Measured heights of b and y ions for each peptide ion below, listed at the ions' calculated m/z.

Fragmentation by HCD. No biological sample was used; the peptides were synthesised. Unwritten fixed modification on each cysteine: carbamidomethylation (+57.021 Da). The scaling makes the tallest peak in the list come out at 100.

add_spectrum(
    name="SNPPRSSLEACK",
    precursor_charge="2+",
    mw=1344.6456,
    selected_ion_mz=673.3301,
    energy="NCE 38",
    peak_list=[
    (147.113, 52, "y_1"),
    (202.082, 45, "b_2"),
    (307.143, 69, "y_2"),
    (378.181, 28, "y_3"),
    (507.223, 6, "y_4"),
    (524.266, 7, "y_9++"),
    (572.793, 44, "y_10++"),
    (629.814, 7, "y_11++"),
    (794.371, 6, "y_7"),
    (839.437, 19, "b_8"),
    (968.480, 100, "b_9"),
    (1039.517, 44, "b_10"),
    (1047.525, 18, "y_9"),
    (1144.578, 40, "y_10"),
    (1199.547, 8, "b_11")
]
)

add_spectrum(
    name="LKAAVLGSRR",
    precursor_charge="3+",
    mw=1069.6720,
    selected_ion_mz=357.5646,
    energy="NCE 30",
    peak_list=[
    (175.119, 20, "y_1"),
    (242.186, 2, "b_2"),
    (294.682, 4, "y_5++"),
    (313.223, 3, "b_3"),
    (344.217, 7, "y_6++"),
    (379.735, 15, "y_7++"),
    (415.254, 100, "y_8++"),
    (475.274, 7, "y_4"),
    (479.301, 30, "y_9++"),
    (588.358, 6, "y_5"),
    (687.426, 2, "y_6"),
    (758.463, 1, "y_7")
]
)

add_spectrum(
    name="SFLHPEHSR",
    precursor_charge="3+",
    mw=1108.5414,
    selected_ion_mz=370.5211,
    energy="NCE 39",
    peak_list=[
    (175.119, 68, "y_1"),
    (200.109, 4, "y_3++"),
    (235.108, 2, "b_2"),
    (262.151, 11, "y_2"),
    (313.156, 10, "y_5++"),
    (381.686, 8, "y_6++"),
    (399.210, 28, "y_3"),
    (528.253, 9, "y_4"),
    (625.305, 100, "y_5"),
    (762.364, 3, "y_6")
]
)

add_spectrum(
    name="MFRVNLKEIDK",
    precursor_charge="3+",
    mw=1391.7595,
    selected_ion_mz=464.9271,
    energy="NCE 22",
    peak_list=[
    (147.113, 40, "y_1"),
    (504.266, 20, "y_4"),
    (623.834, 100, "b_10++"),
    (631.367, 60, "y_10++"),
    (632.361, 20, "y_5")
]
)

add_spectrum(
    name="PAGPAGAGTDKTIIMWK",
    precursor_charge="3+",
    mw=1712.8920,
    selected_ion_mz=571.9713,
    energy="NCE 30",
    peak_list=[
    (147.113, 31, "y_1"),
    (169.097, 49, "b_2"),
    (226.119, 33, "b_3"),
    (333.192, 33, "y_2"),
    (394.208, 4, "b_5"),
    (451.230, 10, "b_6"),
    (460.275, 3, "y_7++"),
    (464.233, 25, "y_3"),
    (512.757, 3, "b_12++"),
    (522.267, 9, "b_7"),
    (568.313, 4, "y_9++"),
    (569.299, 3, "b_13++"),
    (577.317, 14, "y_4"),
    (579.289, 8, "b_8"),
    (632.342, 3, "y_11++"),
    (660.853, 15, "y_12++"),
    (690.401, 8, "y_5"),
    (696.371, 10, "y_13++"),
    (744.898, 34, "y_14++"),
    (773.408, 100, "y_15++"),
    (791.448, 18, "y_6"),
    (795.363, 13, "b_10"),
    (808.927, 59, "y_16++"),
    (919.543, 4, "y_7"),
    (1034.570, 4, "y_8"),
    (1192.639, 11, "y_10"),
    (1263.677, 3, "y_11"),
    (1320.698, 4, "y_12"),
    (1391.735, 3, "y_13")
]
)

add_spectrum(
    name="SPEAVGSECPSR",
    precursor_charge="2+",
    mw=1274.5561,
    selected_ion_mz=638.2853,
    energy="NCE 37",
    peak_list=[
    (175.119, 5, "y_1"),
    (185.092, 31, "b_2"),
    (314.135, 37, "b_3"),
    (359.204, 11, "y_3"),
    (385.172, 30, "b_4"),
    (484.240, 3, "b_5"),
    (519.234, 18, "y_4"),
    (594.769, 2, "y_11++"),
    (648.277, 6, "y_5"),
    (735.309, 14, "y_6"),
    (792.331, 100, "y_7"),
    (891.399, 45, "y_8"),
    (962.436, 35, "y_9"),
    (1091.479, 19, "y_10")
]
)

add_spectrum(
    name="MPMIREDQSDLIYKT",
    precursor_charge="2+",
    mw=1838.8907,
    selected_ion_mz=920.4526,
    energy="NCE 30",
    peak_list=[
    (229.101, 4, "b_2"),
    (248.160, 88, "y_2"),
    (360.141, 6, "b_3"),
    (411.224, 63, "y_3"),
    (473.225, 3, "b_4"),
    (501.231, 2, "b_8++"),
    (524.308, 13, "y_4"),
    (544.747, 2, "b_9++"),
    (602.260, 100, "b_10++"),
    (629.326, 5, "b_5"),
    (637.392, 12, "y_5"),
    (658.802, 45, "b_11++"),
    (715.344, 11, "b_12++"),
    (752.419, 1, "y_6"),
    (758.369, 3, "b_6"),
    (796.876, 4, "b_13++"),
    (839.451, 2, "y_7"),
    (854.932, 3, "y_14++"),
    (860.923, 4, "b_14++"),
    (873.396, 26, "b_7"),
    (967.509, 4, "y_8"),
    (1001.454, 6, "b_8"),
    (1082.536, 1, "y_9"),
    (1088.486, 5, "b_9"),
    (1203.513, 68, "b_10"),
    (1316.597, 61, "b_11"),
    (1367.680, 2, "y_11"),
    (1429.681, 92, "b_12"),
    (1592.745, 29, "b_13"),
    (1611.805, 1, "y_13")
]
)

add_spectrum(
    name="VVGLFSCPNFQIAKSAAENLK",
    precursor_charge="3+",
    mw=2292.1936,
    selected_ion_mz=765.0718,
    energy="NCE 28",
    peak_list=[
    (147.113, 5, "y_1"),
    (199.144, 36, "b_2"),
    (256.166, 54, "b_3"),
    (260.197, 4, "y_2"),
    (369.250, 11, "b_4"),
    (374.240, 6, "y_3"),
    (466.264, 2, "y_9++"),
    (503.282, 4, "y_4"),
    (516.318, 3, "b_5"),
    (574.320, 4, "y_5"),
    (645.357, 5, "y_6"),
    (660.370, 4, "y_12++"),
    (717.391, 3, "y_13++"),
    (732.389, 15, "y_7"),
    (763.381, 2, "b_7"),
    (765.917, 100, "y_14++"),
    (845.933, 38, "y_15++"),
    (860.484, 9, "y_8"),
    (889.449, 64, "y_16++"),
    (931.521, 19, "y_9"),
    (962.983, 76, "y_17++"),
    (1019.525, 5, "y_18++"),
    (1044.605, 11, "y_10"),
    (1048.036, 67, "y_19++"),
    (1097.570, 3, "y_20++"),
    (1172.663, 8, "y_11"),
    (1319.732, 4, "y_12"),
    (1433.775, 2, "y_13"),
    (1530.828, 12, "y_14")
]
)

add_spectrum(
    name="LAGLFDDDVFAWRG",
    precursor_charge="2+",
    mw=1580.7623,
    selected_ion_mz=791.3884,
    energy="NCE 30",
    peak_list=[
    (185.128, 26, "b_2"),
    (232.140, 11, "y_2"),
    (242.150, 83, "b_3"),
    (355.234, 12, "b_4"),
    (418.220, 16, "y_3"),
    (489.257, 28, "y_4"),
    (502.302, 4, "b_5"),
    (614.275, 3, "y_10++"),
    (636.325, 39, "y_5"),
    (735.394, 22, "y_6"),
    (847.383, 2, "b_8"),
    (850.421, 22, "y_7"),
    (965.448, 31, "y_8"),
    (1080.474, 63, "y_9"),
    (1227.543, 100, "y_10"),
    (1340.627, 6, "y_11"),
    (1397.648, 26, "y_12"),
    (1468.686, 6, "y_13")
]
)

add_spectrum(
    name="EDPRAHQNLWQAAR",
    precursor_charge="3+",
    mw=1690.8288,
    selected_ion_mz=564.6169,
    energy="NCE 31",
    peak_list=[
    (175.119, 17, "y_1"),
    (245.077, 5, "b_2"),
    (246.156, 6, "y_2"),
    (316.169, 6, "y_5++"),
    (317.193, 23, "y_3"),
    (417.696, 15, "b_7++"),
    (445.252, 68, "y_4"),
    (474.718, 42, "b_8++"),
    (493.762, 6, "y_8++"),
    (498.231, 1, "b_4"),
    (531.260, 19, "b_9++"),
    (562.291, 3, "y_9++"),
    (569.268, 2, "b_5"),
    (624.299, 3, "b_10++"),
    (631.331, 100, "y_5"),
    (675.861, 2, "y_11++"),
    (688.329, 9, "b_11++"),
    (706.327, 17, "b_6"),
    (723.847, 1, "b_12++"),
    (724.387, 38, "y_12++"),
    (744.415, 28, "y_6"),
    (858.458, 27, "y_7"),
    (948.428, 2, "b_8"),
    (986.517, 6, "y_8"),
    (1061.512, 1, "b_9")
]
)

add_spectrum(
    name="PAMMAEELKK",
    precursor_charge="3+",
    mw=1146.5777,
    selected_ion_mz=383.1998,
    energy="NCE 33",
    peak_list=[
    (147.113, 23, "y_1"),
    (169.097, 78, "b_2"),
    (194.650, 4, "y_3++"),
    (275.208, 38, "y_2"),
    (300.138, 100, "b_3"),
    (359.211, 1, "y_6++"),
    (388.292, 21, "y_3"),
    (424.731, 4, "y_7++"),
    (431.178, 21, "b_4"),
    (490.251, 2, "y_8++"),
    (502.215, 11, "b_5"),
    (517.334, 19, "y_4"),
    (631.258, 3, "b_6"),
    (646.377, 14, "y_5"),
    (717.414, 28, "y_6"),
    (848.455, 20, "y_7")
]
)

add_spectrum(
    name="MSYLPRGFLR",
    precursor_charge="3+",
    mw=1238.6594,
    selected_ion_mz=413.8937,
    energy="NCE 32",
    peak_list=[
    (175.119, 14, "y_1"),
    (219.080, 3, "b_2"),
    (373.227, 14, "y_6++"),
    (429.769, 12, "y_7++"),
    (492.293, 4, "y_4"),
    (511.301, 32, "y_8++"),
    (554.817, 100, "y_9++"),
    (745.447, 2, "y_6")
]
)